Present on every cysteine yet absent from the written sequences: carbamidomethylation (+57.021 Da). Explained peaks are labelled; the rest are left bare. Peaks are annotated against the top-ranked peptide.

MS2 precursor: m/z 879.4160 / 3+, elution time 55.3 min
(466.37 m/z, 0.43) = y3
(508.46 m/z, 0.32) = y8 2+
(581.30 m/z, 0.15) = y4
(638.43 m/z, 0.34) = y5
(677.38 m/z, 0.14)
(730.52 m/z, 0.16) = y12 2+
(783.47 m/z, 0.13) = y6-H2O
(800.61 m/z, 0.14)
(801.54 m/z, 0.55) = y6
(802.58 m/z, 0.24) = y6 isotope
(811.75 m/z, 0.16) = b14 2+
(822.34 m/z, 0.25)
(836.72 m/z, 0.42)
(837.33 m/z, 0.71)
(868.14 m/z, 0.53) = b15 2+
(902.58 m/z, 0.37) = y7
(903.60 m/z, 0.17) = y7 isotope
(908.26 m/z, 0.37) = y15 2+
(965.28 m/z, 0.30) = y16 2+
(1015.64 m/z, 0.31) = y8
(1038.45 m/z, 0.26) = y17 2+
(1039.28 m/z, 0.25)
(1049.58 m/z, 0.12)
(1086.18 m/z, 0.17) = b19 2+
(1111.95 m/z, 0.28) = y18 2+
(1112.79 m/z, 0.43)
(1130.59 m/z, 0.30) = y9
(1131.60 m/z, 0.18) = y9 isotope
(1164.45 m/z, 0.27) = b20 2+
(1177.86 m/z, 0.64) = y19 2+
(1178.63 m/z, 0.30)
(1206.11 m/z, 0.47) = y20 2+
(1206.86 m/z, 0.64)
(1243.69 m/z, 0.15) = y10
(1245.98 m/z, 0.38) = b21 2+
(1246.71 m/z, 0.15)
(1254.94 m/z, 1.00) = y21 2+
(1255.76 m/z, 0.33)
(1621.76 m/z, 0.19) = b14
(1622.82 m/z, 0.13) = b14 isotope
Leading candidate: KPGMFFNPEESELDLTYGN[Deamidated]RYK
How sure: 0.95
Modifications: deamidation on N19
Calculated mass: 2635.2265 Da
Precursor error: -0.1 ppm
Share of listed intensity explained: 70%
Cleavages seen: 18 of 21
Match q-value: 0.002
Observed mass: 2635.226 Da
Stretches of unproven order: P8-E10, S11-E12

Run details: The sample comes from Homo sapiens. Protease for the digest: trypsin. Peptides were fragmented with CID and the spectra were recorded on LTQ Orbitrap. MS2 resolution: low (0.5 m/z tolerance).